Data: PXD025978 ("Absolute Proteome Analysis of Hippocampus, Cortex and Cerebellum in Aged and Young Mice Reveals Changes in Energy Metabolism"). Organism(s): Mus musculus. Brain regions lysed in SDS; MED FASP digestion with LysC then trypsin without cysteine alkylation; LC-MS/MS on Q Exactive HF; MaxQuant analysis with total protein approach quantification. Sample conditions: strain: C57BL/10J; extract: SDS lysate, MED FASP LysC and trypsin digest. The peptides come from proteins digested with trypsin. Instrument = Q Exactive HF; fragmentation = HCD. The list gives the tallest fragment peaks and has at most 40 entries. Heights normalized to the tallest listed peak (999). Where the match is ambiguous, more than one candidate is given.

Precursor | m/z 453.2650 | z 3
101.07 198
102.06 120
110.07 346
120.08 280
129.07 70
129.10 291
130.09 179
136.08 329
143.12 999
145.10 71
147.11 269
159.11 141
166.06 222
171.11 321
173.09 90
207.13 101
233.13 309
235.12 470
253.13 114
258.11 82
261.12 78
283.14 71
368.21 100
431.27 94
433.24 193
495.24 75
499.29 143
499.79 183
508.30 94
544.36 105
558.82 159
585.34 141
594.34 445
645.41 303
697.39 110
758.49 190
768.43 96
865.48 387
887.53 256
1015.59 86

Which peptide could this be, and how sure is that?
AVATQELTLQRK
Estimated confidence: very high, 99%

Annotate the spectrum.
  147.11 y1
  431.27 y3
  544.36 y4
  645.41 y5
  758.49 y6
  887.53 y7
  1015.59 y8
  508.30 y8^2
  558.82 y9^2
  594.34 y10^2
  171.11 b2
  129.10 y1-H2O
  130.09 y1-NH3
  499.29 y8-H2O^2
  499.79 y8-NH3^2
  585.34 y10-H2O^2
  143.12 a2
  145.10 int. AT-CO
  173.09 int. AT
  258.11 int. QE
  101.07 Q immonium
  102.06 E immonium

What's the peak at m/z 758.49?
It is y6 at m/z 758.49: the last 6 residues (LTLQRK), charge 1+.